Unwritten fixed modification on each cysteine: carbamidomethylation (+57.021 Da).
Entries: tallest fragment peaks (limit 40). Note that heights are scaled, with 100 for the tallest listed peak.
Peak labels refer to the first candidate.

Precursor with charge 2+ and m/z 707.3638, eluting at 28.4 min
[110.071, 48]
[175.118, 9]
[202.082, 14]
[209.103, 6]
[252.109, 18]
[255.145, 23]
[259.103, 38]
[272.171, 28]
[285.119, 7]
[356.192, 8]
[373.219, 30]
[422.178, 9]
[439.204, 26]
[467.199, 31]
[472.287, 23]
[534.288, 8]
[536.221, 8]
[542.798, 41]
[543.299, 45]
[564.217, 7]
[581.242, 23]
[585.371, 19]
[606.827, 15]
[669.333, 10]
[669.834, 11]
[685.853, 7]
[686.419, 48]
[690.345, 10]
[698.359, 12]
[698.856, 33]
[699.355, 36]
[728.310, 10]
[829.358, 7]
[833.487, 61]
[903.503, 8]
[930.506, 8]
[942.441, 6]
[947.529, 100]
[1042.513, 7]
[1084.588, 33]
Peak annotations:
- 175.12: y1 +R
- 272.17: y2 +P
- 373.22: y3 +T
- 472.29: y4 +V
- 585.37: y5 +I
- 686.42: y6 +T
- 833.49: y7 +F
- 947.53: y8 +N
- 1084.59: y9 +H
- 542.80: y9(2+)
- 606.83: y11(2+) +GA
- 202.08: b2 +SN
- 259.10: b3 +G
- 467.20: b5 +AH
- 581.24: b6 +N
- 728.31: b7 +F
- 829.36: b8 +T
- 942.44: b9 +I
- 255.15: y2-NH3
- 356.19: y3-NH3
- 930.51: y8-NH3
- 534.29: y9-NH3(2+)
- 564.22: b6-NH3
- 439.20: a5
- 698.36: p-H2O(2+)
- 698.86: p-NH3(2+)
- 209.10: internal AH
- 252.11: internal HN
- 110.07: imm H
- 543.30: y9(2+) isotope
- 699.36: p-NH3(2+) isotope
Suggested sequence: SNGAHNFTIVTPR
Chance of being right: 99%
PTMs: none; Monoisotopic mass: 1412.7161 Da; Precursor error: -2.1 ppm; Share of listed intensity explained: 92%; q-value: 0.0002; Neutral mass: 1412.713 Da; Order taken from the database: S1-N2

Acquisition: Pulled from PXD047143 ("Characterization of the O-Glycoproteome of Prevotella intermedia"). The sample originates from Prevotella intermedia ATCC 25611 = DSM 20706. Sample details: strain: ATCC 25611. The peptides come from proteins digested with trypsin. What were the spectra measured on? Orbitrap Fusion Lumos.